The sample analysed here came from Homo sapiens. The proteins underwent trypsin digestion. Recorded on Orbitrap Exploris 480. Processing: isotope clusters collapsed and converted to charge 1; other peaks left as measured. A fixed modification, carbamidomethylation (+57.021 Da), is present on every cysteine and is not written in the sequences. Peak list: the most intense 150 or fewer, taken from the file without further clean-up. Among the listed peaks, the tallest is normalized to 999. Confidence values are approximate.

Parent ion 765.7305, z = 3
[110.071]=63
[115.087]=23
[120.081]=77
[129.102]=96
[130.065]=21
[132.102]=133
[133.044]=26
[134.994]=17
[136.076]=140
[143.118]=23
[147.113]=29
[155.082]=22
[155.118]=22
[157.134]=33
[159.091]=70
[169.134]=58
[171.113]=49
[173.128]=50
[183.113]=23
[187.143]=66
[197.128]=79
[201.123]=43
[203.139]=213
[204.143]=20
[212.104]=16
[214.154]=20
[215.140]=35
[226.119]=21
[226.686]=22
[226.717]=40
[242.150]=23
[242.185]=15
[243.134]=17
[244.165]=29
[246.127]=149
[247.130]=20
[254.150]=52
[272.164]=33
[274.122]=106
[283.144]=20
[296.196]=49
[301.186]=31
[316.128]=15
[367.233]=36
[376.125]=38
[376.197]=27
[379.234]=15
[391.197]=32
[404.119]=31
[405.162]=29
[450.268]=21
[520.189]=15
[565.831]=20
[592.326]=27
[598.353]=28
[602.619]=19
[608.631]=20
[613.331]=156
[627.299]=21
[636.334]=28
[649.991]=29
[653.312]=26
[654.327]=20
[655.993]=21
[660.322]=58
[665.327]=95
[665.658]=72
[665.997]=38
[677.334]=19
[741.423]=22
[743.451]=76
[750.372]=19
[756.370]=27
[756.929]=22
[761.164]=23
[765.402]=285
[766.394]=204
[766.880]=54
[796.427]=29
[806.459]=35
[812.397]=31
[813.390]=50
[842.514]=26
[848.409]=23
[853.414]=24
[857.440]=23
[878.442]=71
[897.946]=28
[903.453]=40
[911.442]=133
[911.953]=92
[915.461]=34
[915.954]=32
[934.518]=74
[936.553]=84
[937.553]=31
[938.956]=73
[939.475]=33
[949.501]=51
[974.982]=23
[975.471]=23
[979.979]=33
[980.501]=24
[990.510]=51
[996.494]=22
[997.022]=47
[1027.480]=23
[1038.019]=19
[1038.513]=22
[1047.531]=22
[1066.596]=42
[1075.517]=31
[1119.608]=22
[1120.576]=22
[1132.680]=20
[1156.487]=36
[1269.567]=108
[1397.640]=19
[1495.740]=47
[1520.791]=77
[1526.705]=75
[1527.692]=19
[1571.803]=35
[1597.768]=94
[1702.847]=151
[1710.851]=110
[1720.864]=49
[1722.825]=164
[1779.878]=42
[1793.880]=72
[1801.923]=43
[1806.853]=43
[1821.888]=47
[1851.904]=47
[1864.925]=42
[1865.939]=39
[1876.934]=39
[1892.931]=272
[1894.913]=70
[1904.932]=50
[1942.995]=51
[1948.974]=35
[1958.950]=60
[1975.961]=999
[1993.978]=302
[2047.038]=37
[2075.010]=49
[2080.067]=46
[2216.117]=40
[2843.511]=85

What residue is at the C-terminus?
Leucine or isoleucine, written L/I.

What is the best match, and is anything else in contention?
CLMDQLHEELKEPVVATVAL [99%]

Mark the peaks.
132.10 -> y1 +L, 203.14 -> y2 +A, 274.12 -> b2 +CL, 405.16 -> b3 +M, 520.19 -> b4 +D, 1156.49 -> b9, 1269.57 -> b10 +L, 1397.64 -> b11 +K, 1526.71 -> b12 +E, 1722.83 -> b14 +PV, 1821.89 -> b15 +V, 911.44 -> b15 2+, 1892.93 -> b16 +A, 1993.98 -> b17 +T, 1975.96 -> b17-H2O, 2075.01 -> b18-H2O, 1038.02 -> b18-H2O 2+, 133.04 -> a1, 246.13 -> a2, 1864.93 -> a16, 143.12 -> VA-CO internal, 169.13 -> PV-CO internal, 171.11 -> VA internal, 173.13 -> TV-CO internal, 183.11 -> TV-H2O internal, 197.13 -> PV internal, 201.12 -> TV internal, 214.15 -> QL-CO internal, 215.14 -> EL-CO internal, 242.15 -> QL internal, 242.19 -> LK internal, 243.13 -> EL internal, 254.15 -> VAT-H2O internal, 272.16 -> VAT internal, 296.20 -> PVV internal, 367.23 -> PVVA internal, 110.07 -> Imm-H, 204.14 -> y2 isotope, 247.13 -> a2 isotope, 1038.51 -> b18-H2O 2+ isotope, 1865.94 -> a16 isotope

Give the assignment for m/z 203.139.
The signal at m/z 203.139 corresponds to y2, namely the last 2 residues (AL), charge 1+.